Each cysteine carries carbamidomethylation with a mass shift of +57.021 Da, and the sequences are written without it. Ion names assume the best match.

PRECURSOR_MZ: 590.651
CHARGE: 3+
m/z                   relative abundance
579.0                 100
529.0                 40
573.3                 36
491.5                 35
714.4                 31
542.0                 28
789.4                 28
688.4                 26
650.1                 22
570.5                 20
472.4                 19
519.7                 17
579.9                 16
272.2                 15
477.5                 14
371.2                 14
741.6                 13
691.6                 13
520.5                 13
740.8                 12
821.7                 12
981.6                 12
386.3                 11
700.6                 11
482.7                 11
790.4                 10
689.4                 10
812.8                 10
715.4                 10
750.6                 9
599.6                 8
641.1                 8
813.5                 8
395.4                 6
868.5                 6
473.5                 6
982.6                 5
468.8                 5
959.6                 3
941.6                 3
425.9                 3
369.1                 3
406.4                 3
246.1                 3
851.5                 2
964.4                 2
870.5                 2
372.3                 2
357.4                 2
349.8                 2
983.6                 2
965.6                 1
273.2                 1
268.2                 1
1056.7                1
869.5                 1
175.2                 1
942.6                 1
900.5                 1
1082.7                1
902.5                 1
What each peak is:
y1 +R 175.2
y2 +P 272.2
y3 +V 371.2
y4 +T 472.4
y5 +T 573.3
y6 +D 688.4
y7 +T 789.4
y7++ 395.4
y8 +L 902.5
y9 +G 959.6
y10++ +P 529.0
y15++ 821.7
b6 714.4
b7++ +P 406.4
b8 +G 868.5
b9 +L 981.6
b9++ 491.5
b10++ +T 542.0
b11++ +D 599.6
b12++ +T 650.1
b13++ +T 700.6
y9-H2O 941.6
b8-NH3 851.5
b8-H2O++ 425.9
b12-H2O++ 641.1
b13-H2O++ 691.6
y3 isotope 372.3
y4 isotope 473.5
y6 isotope 689.4
b6 isotope 715.4
y7 isotope 790.4
b8 isotope 869.5
y9-H2O isotope 942.6
b9 isotope 982.6
Match: KGEK[Carbamyl]DIPGLTDTTVPR, probability 0.65; else [Carbamyl]-KGEKDIPGLTDTTVPR, probability 0.20; else K[Carbamyl]GEKDIPGLTDTTVPR, probability 0.05
The site of the modification is ambiguous.
Measured neutral mass: 1768.931 Da

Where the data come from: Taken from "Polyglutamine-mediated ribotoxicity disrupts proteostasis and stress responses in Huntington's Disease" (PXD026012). The study covers Homo sapiens and Mus musculus. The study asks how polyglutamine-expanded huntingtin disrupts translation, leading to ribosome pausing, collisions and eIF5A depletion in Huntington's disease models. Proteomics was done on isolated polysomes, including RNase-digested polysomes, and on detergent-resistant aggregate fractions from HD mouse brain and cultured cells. Experimental condition: method: CID, ion trap MS/MS peak list (MaxQuant). Proteins were proteolysed with trypsin. Fragment m/z values are accurate only to about 0.5.